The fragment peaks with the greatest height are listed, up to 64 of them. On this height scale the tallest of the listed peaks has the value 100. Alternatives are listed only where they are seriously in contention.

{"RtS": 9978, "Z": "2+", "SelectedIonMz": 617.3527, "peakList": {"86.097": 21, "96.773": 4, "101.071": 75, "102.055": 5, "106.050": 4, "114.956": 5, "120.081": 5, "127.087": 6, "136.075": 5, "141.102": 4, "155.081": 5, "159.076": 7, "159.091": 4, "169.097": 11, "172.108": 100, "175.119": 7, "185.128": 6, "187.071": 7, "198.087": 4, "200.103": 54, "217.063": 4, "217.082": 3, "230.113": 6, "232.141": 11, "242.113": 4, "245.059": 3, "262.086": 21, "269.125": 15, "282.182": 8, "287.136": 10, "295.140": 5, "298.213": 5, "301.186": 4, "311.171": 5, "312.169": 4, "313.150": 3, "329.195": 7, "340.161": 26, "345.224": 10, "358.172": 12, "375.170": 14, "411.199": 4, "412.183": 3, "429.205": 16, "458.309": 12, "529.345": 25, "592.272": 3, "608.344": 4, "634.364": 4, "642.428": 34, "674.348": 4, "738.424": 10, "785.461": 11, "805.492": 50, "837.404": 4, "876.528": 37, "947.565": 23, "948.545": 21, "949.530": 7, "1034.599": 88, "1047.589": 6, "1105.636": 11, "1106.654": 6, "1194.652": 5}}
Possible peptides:
- [Carbamidomethyl]-AASAAYLALLGR 65%
- something unlisted 35%
Assigned peaks:
- L/I immonium, 86.097
- a1, 101.071
- Y immonium, 136.075
- int(AS), 159.076
- a2, 172.108
- y1, 175.119
- int(LA), 185.128
- b2, 200.103
- int(ASA), 230.113
- y2, 232.141
- b3-H2O, 269.125
- b3, 287.136
- int(LAL), 298.213
- b4-H2O, 340.161
- y3, 345.224
- b4, 358.172
- b5-H2O, 411.199
- b5, 429.205
- y4, 458.309
- y5, 529.345
- b6, 592.272
- parent-H2O++, 608.344
- y6, 642.428
- y7, 805.492
- y8, 876.528
- y9, 947.565
- y10, 1034.599
- y11, 1105.636

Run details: Protein digestion was performed with trypsin. The fragmentation method was HCD, and the measurements were made on Q Exactive.